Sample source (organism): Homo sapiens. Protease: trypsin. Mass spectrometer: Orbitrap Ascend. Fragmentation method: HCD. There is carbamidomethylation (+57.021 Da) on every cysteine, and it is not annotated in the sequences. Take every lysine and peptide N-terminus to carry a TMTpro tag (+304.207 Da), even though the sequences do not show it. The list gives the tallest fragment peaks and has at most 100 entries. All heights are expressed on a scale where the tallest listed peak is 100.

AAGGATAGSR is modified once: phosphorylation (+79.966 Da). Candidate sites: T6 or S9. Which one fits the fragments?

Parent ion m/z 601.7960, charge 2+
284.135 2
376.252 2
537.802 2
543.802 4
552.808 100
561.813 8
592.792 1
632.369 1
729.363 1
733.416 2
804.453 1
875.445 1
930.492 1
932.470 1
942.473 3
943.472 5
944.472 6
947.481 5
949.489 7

The answer is S9, corresponding to AAGGATAGS(+79.97)R. Placement on S9 fits b_6 at 733.416 and b_7 at 804.453; placement on T6 does not.

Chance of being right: 99%
Annotation: {"b_1": 376.252, "b_5": 632.369, "b_6": 733.416, "b_7": 804.453, "y_9-H3PO4": 729.363, "b_9-H3PO4": 930.492, "parent-H3PO4 2+": 552.808, "parent-H2O 2+": 592.792}